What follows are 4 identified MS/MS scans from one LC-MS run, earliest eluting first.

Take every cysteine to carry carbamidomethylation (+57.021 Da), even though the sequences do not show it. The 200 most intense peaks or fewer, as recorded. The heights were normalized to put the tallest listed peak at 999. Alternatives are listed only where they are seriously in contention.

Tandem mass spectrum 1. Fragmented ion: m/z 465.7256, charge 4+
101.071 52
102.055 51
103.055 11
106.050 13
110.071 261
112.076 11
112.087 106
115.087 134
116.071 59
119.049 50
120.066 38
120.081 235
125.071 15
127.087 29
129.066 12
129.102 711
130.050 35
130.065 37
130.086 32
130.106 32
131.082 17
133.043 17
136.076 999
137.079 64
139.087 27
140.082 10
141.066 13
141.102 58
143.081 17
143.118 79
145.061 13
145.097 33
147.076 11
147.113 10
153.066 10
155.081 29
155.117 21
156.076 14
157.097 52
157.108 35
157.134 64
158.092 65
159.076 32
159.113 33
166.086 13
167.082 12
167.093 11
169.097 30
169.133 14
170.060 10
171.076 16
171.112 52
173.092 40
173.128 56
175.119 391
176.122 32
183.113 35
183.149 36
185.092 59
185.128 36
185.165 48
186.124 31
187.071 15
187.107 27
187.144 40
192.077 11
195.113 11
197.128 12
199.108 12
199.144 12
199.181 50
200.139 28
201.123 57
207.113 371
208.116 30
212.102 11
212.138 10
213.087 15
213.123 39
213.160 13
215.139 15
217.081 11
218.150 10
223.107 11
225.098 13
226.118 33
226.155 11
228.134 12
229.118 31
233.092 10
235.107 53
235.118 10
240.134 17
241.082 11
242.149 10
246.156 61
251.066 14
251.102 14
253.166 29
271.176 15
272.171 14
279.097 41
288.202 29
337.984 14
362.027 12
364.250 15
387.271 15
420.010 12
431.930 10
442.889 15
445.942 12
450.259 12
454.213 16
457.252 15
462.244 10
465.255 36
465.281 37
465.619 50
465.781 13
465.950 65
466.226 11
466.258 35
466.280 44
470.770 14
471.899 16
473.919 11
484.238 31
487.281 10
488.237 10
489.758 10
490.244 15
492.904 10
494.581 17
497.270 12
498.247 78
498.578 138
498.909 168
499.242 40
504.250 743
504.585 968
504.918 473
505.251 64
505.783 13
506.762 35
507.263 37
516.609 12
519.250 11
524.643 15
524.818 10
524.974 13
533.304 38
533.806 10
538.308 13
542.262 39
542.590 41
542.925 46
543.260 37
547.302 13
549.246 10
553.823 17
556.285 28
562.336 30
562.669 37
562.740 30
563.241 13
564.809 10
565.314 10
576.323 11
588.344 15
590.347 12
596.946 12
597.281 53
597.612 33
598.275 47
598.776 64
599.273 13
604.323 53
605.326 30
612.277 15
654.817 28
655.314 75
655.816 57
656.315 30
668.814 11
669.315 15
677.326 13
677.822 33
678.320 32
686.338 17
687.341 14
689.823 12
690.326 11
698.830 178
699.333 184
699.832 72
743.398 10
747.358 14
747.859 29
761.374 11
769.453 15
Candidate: AYDPSSRCYRGCVLR [0.99]
Elemental formula: C77H122N26O24S2
Calculated monoisotopic mass: 1858.8567 Da
Measured neutral mass: 1858.873 Da
Fragment ions: imm. R-NH3 (112.087), imm. C(cam) (133.043), imm. Y (136.076), imm. Y isotope (137.079), y1-H2O (157.108), y1-NH3 (158.092), y1 (175.119), y1 isotope (176.122), a2 (207.113), a2 isotope (208.116), b2 (235.107), y2-NH3 (271.176), y2 (288.202), y3 (387.271), y10+++ (442.889), y7++ (462.244), y11+++ (471.899), y12+++ (504.250), y12+++ isotope (504.585), y12+++ 2nd isotope (504.918), y12+++ 3rd isotope (505.251), y8++ (542.262), y13+++ (542.590), y13+++ isotope (542.925), y13+++ 2nd isotope (543.260), y4 (547.302), y14+++ (596.946), y5 (604.323), y5 isotope (605.326), y10-NH3++ (655.314), y10-NH3++ isotope (655.816), y10-NH3++ 2nd isotope (656.315), y11-NH3++ (698.830), y11-NH3++ isotope (699.333), y11-NH3++ 2nd isotope (699.832), y6-NH3 (743.398), y12-NH3++ (747.358)

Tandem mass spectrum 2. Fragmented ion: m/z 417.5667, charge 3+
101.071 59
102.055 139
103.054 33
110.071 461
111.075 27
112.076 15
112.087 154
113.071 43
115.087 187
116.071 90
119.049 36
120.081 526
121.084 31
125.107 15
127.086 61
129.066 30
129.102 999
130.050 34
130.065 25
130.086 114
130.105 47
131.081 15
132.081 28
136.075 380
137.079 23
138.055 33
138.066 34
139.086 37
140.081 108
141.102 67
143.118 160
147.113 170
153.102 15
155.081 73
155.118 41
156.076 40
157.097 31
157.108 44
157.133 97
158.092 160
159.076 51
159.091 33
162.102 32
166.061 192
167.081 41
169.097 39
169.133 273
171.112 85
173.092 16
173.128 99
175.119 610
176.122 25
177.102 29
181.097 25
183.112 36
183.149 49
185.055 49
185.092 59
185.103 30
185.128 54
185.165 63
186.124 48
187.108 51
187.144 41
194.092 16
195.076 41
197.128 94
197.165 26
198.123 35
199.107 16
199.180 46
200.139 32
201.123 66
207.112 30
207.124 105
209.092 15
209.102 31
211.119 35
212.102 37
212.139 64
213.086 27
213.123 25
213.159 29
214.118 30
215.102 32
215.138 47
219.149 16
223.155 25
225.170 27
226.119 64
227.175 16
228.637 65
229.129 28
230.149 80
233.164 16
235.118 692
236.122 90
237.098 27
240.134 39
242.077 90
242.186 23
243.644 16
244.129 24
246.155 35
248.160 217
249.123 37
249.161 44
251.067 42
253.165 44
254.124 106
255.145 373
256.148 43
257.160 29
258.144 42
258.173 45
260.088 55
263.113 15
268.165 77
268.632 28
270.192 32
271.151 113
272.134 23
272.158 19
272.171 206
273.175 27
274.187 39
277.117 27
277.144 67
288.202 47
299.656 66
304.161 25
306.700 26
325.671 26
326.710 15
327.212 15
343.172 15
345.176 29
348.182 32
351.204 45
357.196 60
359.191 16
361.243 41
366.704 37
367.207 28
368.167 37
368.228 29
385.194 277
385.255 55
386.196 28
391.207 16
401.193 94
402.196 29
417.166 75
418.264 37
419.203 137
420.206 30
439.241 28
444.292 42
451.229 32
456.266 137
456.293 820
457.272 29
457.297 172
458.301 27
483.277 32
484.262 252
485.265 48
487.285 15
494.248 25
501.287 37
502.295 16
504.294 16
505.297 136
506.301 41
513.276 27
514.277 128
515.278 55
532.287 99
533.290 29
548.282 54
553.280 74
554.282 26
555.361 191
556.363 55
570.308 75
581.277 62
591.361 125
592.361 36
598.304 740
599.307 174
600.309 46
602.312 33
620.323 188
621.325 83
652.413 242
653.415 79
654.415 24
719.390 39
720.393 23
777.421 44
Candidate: NRNVNPVALPR isolated at M+1 [0.90]
Elemental formula: C53H92N20O15
Calculated monoisotopic mass: 1248.7051 Da
Measured neutral mass: 1249.678 Da (M+1 peak)
Fragment ions: imm. R-NH3 (112.087), y1-H2O (157.108), y1-NH3 (158.092), y1 (175.119), y1 isotope (176.122), b2-NH3 (254.124), y2-NH3 (255.145), y2-NH3 isotope (256.148), PVA internal (268.165), b2 (271.151), y2 (272.171), y2 isotope (273.175), b5++ (299.656), y6++ (326.710), y6++ isotope (327.212), b6++ (348.182), a3 (357.196), b3-NH3 (368.167), y3-NH3 (368.228), b3 (385.194), y3 (385.255), b3 isotope (386.196), a4 (456.266), y4 (456.293), a4 isotope (457.272), y4 isotope (457.297), y4 2nd isotope (458.301), b4 (484.262), b4 isotope (485.265), y5 (555.361), y5 isotope (556.363), a5 (570.308), b5-NH3 (581.277), b5 (598.304), b5 isotope (599.307), b5 2nd isotope (600.309), y6 (652.413), y6 isotope (653.415), y6 2nd isotope (654.415)

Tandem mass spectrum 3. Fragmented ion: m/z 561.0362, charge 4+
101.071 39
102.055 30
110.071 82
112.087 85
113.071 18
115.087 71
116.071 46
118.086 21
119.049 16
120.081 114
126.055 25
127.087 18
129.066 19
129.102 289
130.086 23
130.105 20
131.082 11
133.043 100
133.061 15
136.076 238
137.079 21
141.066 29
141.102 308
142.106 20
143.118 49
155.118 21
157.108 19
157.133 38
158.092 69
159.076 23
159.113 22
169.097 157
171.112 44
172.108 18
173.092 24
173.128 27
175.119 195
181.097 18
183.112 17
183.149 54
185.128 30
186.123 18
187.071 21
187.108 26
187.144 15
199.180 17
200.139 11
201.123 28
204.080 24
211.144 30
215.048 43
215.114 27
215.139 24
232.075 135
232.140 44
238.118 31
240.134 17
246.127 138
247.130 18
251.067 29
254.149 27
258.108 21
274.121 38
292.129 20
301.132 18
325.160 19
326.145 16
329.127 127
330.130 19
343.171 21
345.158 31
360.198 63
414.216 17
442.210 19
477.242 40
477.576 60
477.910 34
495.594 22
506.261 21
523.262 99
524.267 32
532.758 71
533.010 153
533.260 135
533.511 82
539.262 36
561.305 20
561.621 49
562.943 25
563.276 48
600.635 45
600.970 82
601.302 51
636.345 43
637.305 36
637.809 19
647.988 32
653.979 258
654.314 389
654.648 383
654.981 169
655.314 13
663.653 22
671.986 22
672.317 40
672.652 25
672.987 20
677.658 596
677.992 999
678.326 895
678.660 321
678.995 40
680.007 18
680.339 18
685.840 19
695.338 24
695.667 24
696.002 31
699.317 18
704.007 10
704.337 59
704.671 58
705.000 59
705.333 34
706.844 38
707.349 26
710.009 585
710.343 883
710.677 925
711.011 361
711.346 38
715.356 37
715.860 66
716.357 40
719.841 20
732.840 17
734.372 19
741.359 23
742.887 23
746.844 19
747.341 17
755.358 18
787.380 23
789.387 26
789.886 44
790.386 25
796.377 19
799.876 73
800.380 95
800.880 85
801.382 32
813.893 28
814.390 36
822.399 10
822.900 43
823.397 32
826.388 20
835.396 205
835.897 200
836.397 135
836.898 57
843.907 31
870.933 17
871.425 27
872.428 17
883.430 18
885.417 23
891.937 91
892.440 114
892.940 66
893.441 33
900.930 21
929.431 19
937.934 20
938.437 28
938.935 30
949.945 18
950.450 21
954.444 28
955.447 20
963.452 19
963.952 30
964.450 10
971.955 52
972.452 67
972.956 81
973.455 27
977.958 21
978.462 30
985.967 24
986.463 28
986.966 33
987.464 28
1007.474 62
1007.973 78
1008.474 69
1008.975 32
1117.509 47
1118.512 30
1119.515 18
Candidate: IPACIAGERRYGTCIYQGR [0.99]
Elemental formula: C95H153N31O28S2
Calculated monoisotopic mass: 2240.0943 Da
Measured neutral mass: 2240.116 Da
Fragment ions: imm. Q (101.071), imm. E (102.055), imm. R-NH3 (112.087), imm. C(cam) (133.043), imm. Y (136.076), imm. Y isotope (137.079), y1-H2O (157.108), y1-NH3 (158.092), y1 (175.119), a2 (183.149), b2 (211.144), y2-NH3 (215.114), y2 (232.140), AGE internal (258.108), PAC internal (329.127), PAC internal isotope (330.130), y3-NH3 (343.171), ACI internal (345.158), y3 (360.198), a4 (414.216), b4 (442.210), y11+++ (477.242), y11+++ isotope (477.576), y11+++ 2nd isotope (477.910), y4 (523.262), y4 isotope (524.267), y18++++ (532.758), y18++++ isotope (533.010), y18++++ 2nd isotope (533.260), y18++++ 3rd isotope (533.511), y13+++ (539.262), y14+++ (562.943), y14+++ isotope (563.276), y15+++ (600.635), y15+++ isotope (600.970), y15+++ 2nd isotope (601.302), y5 (636.345), y10++ (637.305), y10++ isotope (637.809), y16+++ (653.979), y16+++ isotope (654.314), y16+++ 2nd isotope (654.648), y16+++ 3rd isotope (654.981), y17+++ (677.658), y17+++ isotope (677.992), y17+++ 2nd isotope (678.326), y17+++ 3rd isotope (678.660), y11-NH3++ (706.844), y11-NH3++ isotope (707.349), y18+++ (710.009), y18+++ isotope (710.343), y18+++ 2nd isotope (710.677), y18+++ 3rd isotope (711.011), y11++ (715.356), y6 (796.377), y13-NH3++ (799.876), y13-NH3++ isotope (800.380), y13-NH3++ 2nd isotope (800.880), y13-NH3++ 3rd isotope (801.382), y14-NH3++ (835.396), y14-NH3++ isotope (835.897), y14-NH3++ 2nd isotope (836.397), y14-NH3++ 3rd isotope (836.898), y14++ (843.907), y15-NH3++ (891.937), y15-NH3++ isotope (892.440), y15-NH3++ 2nd isotope (892.940), y15-NH3++ 3rd isotope (893.441), y8 (954.444), y8 isotope (955.447), y16-NH3++ (971.955), y16-NH3++ isotope (972.452), y16-NH3++ 2nd isotope (972.956), y16-NH3++ 3rd isotope (973.455), y17-NH3++ (1007.474), y17-NH3++ isotope (1007.973), y17-NH3++ 2nd isotope (1008.474), y17-NH3++ 3rd isotope (1008.975), y9 (1117.509), y9 isotope (1118.512), y9 2nd isotope (1119.515)

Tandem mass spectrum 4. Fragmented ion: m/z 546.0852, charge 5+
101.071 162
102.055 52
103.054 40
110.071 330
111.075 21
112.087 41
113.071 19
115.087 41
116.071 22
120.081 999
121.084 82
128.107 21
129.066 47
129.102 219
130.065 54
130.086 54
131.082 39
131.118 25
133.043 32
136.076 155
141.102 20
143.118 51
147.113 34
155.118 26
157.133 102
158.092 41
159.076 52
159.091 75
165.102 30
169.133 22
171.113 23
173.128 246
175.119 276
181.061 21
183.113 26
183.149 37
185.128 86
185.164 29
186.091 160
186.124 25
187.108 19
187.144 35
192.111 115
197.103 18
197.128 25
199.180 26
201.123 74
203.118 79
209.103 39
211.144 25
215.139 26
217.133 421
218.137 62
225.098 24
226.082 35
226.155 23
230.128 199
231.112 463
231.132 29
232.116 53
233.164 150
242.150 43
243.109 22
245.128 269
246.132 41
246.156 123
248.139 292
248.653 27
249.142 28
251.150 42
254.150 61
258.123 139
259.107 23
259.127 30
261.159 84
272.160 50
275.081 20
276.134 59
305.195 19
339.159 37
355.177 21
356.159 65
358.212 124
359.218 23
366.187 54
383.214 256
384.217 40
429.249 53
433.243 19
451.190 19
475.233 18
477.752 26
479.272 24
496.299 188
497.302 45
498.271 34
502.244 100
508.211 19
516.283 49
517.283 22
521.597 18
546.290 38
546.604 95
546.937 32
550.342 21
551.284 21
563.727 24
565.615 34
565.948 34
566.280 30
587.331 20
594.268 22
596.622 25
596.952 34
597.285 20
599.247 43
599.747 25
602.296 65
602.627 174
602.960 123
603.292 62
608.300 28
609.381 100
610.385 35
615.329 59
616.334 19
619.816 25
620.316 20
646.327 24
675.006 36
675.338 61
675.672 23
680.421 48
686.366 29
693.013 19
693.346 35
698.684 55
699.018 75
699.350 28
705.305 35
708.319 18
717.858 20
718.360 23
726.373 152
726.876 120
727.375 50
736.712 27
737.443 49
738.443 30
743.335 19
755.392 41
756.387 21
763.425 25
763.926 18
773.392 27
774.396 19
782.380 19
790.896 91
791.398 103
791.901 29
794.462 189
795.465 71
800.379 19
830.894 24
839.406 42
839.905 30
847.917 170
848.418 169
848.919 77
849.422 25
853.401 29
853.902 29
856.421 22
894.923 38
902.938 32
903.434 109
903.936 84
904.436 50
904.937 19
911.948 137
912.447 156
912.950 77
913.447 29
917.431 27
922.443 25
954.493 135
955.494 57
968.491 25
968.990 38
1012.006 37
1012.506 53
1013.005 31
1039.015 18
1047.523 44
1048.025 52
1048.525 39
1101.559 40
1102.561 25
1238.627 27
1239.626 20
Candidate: QFPFLASIQNQ(+0.98)GRHFCGGALIHAR [0.95]; else QFPFLASIQN(+0.98)QGRHFCGGALIHAR [0.05]
The doubt is over which residue is modified.
Elemental formula: C122H184N38O32S
Calculated monoisotopic mass: 2725.3660 Da
Measured neutral mass: 2725.390 Da
Fragment ions for the leading candidate: a1 (101.071), imm. H (110.071), imm. H isotope (111.075), imm. R-NH3 (112.087), imm. F (120.081), imm. F isotope (121.084), GA internal (129.066), AS-CO internal (131.082), imm. C(cam) (133.043), LA-CO internal (157.133), y1-NH3 (158.092), AS internal (159.076), SI-CO internal (173.128), y1 (175.119), SI-H2O internal (183.113), LA internal (185.128), y3++ (192.111), SI internal (201.123), HA internal (209.103), FP-CO internal (217.133), FP-CO internal isotope (218.137), FL-CO internal (233.164), IQ internal (242.150), QN internal (243.109), FP internal (245.128), FP internal isotope (246.132), y2 (246.156), a2 (248.139), y4++ (248.653), a2 isotope (249.142), IH internal (251.150), LAS-H2O internal (254.150), b2-H2O (258.123), b2-NH3 (259.107), b2-H2O isotope (259.127), FL internal (261.159), LAS internal (272.160), CGG internal (275.081), b2 (276.134), y5++ (305.195), b3-H2O (355.177), b3-NH3 (356.159), PFL internal (358.212), PFL internal isotope (359.218), y3-NH3 (366.187), y3 (383.214), y3 isotope (384.217), PFLA internal (429.249), y9++ (477.752), y4-NH3 (479.272), y4 (496.299), y4 isotope (497.302), b4-H2O (502.244), PFLAS internal (516.283), PFLAS internal isotope (517.283), y10++ (551.284), y15+++ (565.615), y15+++ isotope (565.948), y15+++ 2nd isotope (566.280), y16+++ (608.300), y5 (609.381), y5 isotope (610.385), b5-H2O (615.329), b5-H2O isotope (616.334), y11++ (619.816), y11++ isotope (620.316), y18+++ (675.006), y18+++ isotope (675.338), y18+++ 2nd isotope (675.672), y6 (680.421), b6-H2O (686.366), y19+++ (698.684), y19+++ isotope (699.018), y19+++ 2nd isotope (699.350), y13-NH3++ (717.858), y13-NH3++ isotope (718.360), y13++ (726.373), y13++ isotope (726.876), y13++ 2nd isotope (727.375), y7 (737.443), y7 isotope (738.443), b7-H2O (773.392), b7-H2O isotope (774.396), y14-NH3++ (782.380), y14++ (790.896), y14++ isotope (791.398), y14++ 2nd isotope (791.901), y8 (794.462), y8 isotope (795.465), y15-NH3++ (839.406), y15-NH3++ isotope (839.905), y15++ (847.917), y15++ isotope (848.418), y15++ 2nd isotope (848.919), y15++ 3rd isotope (849.422), y16-NH3++ (903.434), y16-NH3++ isotope (903.936), y16-NH3++ 2nd isotope (904.436), y16-NH3++ 3rd isotope (904.937), y16++ (911.948), y16++ isotope (912.447), y16++ 2nd isotope (912.950), y16++ 3rd isotope (913.447), y9 (954.493), y9 isotope (955.494), y17++ (968.491), y17++ isotope (968.990), y18++ (1012.006), y18++ isotope (1012.506), y18++ 2nd isotope (1013.005), y19-NH3++ (1039.015), y19++ (1047.523), y19++ isotope (1048.025), y19++ 2nd isotope (1048.525), y10 (1101.559), y10 isotope (1102.561), y11 (1238.627), y11 isotope (1239.626)

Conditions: The sample was taken from Homo sapiens. Protein cleavage by trypsin. Fragmented using HCD.